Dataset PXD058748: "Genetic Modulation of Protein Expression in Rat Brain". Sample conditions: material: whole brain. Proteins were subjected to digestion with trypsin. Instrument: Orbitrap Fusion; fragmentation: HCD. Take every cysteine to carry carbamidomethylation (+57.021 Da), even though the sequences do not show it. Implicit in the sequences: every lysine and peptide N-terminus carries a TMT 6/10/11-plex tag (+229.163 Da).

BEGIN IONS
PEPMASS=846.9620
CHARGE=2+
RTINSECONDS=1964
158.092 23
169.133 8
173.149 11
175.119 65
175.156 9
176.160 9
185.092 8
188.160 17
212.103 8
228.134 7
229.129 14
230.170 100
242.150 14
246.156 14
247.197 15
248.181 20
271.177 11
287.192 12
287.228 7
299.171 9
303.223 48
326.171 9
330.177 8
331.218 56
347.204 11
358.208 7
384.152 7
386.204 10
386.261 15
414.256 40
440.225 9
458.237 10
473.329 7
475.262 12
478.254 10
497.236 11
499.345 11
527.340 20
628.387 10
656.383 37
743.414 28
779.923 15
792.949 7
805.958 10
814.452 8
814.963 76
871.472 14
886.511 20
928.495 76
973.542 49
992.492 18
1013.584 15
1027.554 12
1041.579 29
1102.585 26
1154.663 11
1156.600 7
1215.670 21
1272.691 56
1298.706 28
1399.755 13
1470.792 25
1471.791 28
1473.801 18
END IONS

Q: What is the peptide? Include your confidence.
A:
#1 TM(+15.99)LESAGGLIQTAR (confidence 0.99)

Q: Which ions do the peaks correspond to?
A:
mz,ion
230.17,tag ion
928.50,b(8)-CH4SO
814.96,prec-CH4SO++
175.12,y(1)
331.22,b(1)
973.54,y(10)
303.22,a(1)
414.26,b(2)-CH4SO
656.38,b(4)-CH4SO
1041.58,b(9)-CH4SO
1298.71,y(13)-CH4SO
743.41,b(5)-CH4SO
1102.59,y(11)
158.09,y(1)-NH3
1215.67,y(12)
886.51,y(9)
527.34,b(3)-CH4SO
992.49,b(8)
871.47,b(7)-CH4SO
246.16,y(2)
229.13,y(2)-NH3
475.26,y(4)
347.20,y(3)
1154.66,b(10)-CH4SO
478.25,b(2)
458.24,y(4)-NH3
299.17,internal AGGL
814.45,b(6)-CH4SO
330.18,y(3)-NH3
228.13,internal GGL

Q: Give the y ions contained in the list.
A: y1, y2, y3, y4, y9, y10, y11 and y12.

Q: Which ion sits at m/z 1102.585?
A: The peak at m/z 1102.585 comes from y(11), that is, the last 11 residues (ESAGGLIQTAR), charge 1+.